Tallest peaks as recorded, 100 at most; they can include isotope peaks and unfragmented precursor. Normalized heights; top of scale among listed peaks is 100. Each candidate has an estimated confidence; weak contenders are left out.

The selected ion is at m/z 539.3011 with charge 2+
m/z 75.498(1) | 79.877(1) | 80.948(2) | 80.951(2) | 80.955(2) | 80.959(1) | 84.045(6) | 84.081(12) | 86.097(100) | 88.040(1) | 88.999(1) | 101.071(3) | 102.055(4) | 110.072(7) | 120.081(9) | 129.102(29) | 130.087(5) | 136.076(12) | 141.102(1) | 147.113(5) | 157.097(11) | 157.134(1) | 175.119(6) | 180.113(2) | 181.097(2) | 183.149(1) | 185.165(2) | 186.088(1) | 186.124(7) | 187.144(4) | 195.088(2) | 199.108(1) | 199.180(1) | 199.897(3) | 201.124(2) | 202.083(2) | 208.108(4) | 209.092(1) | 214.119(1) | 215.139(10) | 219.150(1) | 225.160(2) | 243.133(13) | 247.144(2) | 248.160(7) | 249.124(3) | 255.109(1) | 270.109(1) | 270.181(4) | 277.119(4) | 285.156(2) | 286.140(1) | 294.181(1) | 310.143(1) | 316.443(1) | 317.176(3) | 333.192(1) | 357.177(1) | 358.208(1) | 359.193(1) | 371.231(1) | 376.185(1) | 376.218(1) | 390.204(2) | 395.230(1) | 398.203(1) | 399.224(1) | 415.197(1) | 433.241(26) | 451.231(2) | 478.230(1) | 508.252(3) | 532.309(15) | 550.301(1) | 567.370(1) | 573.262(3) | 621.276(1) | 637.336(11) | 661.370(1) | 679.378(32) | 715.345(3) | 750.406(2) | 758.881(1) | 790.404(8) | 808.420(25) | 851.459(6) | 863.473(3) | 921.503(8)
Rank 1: GVIEFVGQTK
Assignment confidence: confident, 99%
Mods: none; Calculated monoisotopic mass: 1076.5866 Da; Cleavages seen: 8 of 9; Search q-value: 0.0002; Protein match: Putative tubulin-specific chaperone B (Tubulin folding cofactor B) (G4V5V7); Organism: Schistosoma mansoni; Neutral mass: 1076.588 Da
Interpreted peaks: 86.097 (imm. L/I); 679.378 (y6); 129.102 (a2); 433.241 (y4); 808.420 (y7); 532.309 (y5); 243.133 (int(IE)); 84.081 (imm. K-17); 157.097 (b2); 215.139 (int(IE-28)); 120.081 (imm. F); 790.404 (y7-18); 921.503 (y8); 248.160 (y2); 84.045 (imm. E-18); 147.113 (y1); 130.087 (y1-17); 270.181 (b3); 102.055 (imm. E); 277.119 (int(EF)); 249.124 (int(EF-28)); 101.071 (imm. Q); 285.156 (int(VGQ)); 247.144 (int(FV)); 390.204 (int(IEF)); 186.088 (int(GQ)); 359.193 (y3-17); 399.224 (b4); 219.150 (int(FV-28)); 661.370 (y6-18); 376.185 (int(EFV)); 376.218 (y3); 371.231 (a4); 358.208 (y3-18)

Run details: Organism(s): Schistosoma mansoni. Experimental condition: material: esophageal fragment; time: adult, 45 days after mouse infection. The digesting enzyme was trypsin.